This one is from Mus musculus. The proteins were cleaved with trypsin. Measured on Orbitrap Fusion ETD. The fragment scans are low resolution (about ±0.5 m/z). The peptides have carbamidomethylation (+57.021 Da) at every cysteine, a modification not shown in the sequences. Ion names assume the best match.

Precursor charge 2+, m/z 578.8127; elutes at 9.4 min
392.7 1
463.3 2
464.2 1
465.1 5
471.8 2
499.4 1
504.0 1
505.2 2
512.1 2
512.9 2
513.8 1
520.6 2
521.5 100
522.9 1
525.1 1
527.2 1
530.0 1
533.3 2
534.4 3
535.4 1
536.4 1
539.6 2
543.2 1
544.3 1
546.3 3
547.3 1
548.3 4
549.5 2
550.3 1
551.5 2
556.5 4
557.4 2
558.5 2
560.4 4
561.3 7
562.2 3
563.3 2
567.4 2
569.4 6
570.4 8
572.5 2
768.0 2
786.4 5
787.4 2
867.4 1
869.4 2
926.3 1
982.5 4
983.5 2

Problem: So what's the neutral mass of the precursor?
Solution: The calculation (m/z − 1.00728) × 2 returns 1155.611 Da.

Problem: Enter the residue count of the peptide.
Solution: 10 residues.

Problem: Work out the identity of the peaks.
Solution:
  786.4 y7
  471.8 y8²⁺ +R
  521.5 y9²⁺ +V
  982.5 b9
  787.4 y7 13C
  983.5 b9 13C

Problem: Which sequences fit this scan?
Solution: DVRGNQQALR
Estimated probability: 99%

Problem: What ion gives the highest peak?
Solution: At m/z 521.5: y9²⁺, corresponding to the last 9 residues (VRGNQQALR), charge 2+.

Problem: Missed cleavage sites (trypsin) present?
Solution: 1, C-terminal to R3.